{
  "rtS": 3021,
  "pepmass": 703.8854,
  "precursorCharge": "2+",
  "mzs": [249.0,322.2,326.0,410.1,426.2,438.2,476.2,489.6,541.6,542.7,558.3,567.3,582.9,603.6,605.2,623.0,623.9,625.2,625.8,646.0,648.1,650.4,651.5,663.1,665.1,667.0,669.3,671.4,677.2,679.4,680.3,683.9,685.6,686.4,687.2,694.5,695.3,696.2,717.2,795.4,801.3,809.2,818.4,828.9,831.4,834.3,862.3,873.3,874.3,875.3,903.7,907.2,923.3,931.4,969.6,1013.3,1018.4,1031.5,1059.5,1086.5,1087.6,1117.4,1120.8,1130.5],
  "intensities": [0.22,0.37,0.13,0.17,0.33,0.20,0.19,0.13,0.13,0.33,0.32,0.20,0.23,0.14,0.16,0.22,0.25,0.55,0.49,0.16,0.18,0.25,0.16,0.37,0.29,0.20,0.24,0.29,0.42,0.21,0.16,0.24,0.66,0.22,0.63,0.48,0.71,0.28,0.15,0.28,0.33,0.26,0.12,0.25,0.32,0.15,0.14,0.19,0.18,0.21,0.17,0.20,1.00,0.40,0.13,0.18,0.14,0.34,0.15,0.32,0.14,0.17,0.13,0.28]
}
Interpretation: LYVEANQISTLR
ID confidence: 0.99
Competing matches: none
Modified residues: none
Calculated monoisotopic mass: 1405.7565 Da
Precursor error: -0.2 ppm
Share of listed intensity explained: 17%
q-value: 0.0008
Neutral mass: 1405.756 Da
Explained peaks: 476.2 -> y(4)+; 717.2 -> y(6)+; 831.4 -> y(7)+; 1031.5 -> y(9)+; 1130.5 -> y(10)+; 818.4 -> b(7)+; 931.4 -> b(8)+; 1018.4 -> b(9)+; 558.3 -> b(5)-H2O+; 249.0 -> a(2)+; 694.5 -> prec-H2O++

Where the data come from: Only two runs are present: one labelled as a control and one labelled 'PDSSalt', probably a salt treatment or a different sample type. Proteolytic enzyme: trypsin. How were the ions fragmented? By CID. Fragments were measured at unit resolution, so match them within 0.5 m/z.